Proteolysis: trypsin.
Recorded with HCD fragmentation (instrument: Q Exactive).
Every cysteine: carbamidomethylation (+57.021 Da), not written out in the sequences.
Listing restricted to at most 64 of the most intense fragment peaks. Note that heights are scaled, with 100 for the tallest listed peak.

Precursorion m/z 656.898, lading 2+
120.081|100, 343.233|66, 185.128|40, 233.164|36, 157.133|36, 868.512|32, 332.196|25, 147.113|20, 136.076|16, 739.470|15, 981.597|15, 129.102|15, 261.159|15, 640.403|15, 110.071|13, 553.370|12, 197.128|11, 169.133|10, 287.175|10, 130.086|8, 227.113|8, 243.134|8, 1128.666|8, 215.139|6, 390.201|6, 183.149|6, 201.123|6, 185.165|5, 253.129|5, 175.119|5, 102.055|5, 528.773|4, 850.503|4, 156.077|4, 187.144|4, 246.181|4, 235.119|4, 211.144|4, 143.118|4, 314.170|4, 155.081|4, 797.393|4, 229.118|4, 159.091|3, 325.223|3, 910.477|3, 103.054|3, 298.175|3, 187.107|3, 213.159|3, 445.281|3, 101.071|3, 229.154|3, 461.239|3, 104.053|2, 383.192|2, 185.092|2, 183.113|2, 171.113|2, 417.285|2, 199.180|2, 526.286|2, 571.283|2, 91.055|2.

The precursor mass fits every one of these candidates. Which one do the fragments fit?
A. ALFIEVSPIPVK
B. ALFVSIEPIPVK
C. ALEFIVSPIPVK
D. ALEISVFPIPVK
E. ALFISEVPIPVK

A fits best. b and y ions that find a matching peak: 12 for A, 8 for B, 10 for C, 7 for D and 10 for E.

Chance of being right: 0.99
Matched peaks: {"120.081": "imm. F", "343.233": "y3", "185.128": "b2", "233.164": "internal LF-CO", "157.133": "a2", "868.512": "y8", "332.196": "b3", "147.113": "y1", "739.470": "y7", "981.597": "y9", "129.102": "y1-H2O", "261.159": "internal LF", "640.403": "y6", "553.370": "y5", "197.128": "internal PV", "169.133": "internal PV-CO", "130.086": "y1-NH3", "243.134": "internal IE", "1128.666": "y10", "215.139": "internal IE-CO", "390.201": "internal FIE", "183.149": "internal PI-CO", "201.123": "internal EV-CO", "102.055": "imm. E", "850.503": "y8-H2O", "246.181": "y2", "211.144": "internal PI", "229.118": "internal EV", "325.223": "y3-H2O", "298.175": "internal SPI", "187.107": "internal VS", "445.281": "b4", "229.154": "y2-NH3", "185.092": "internal SP", "417.285": "a4"}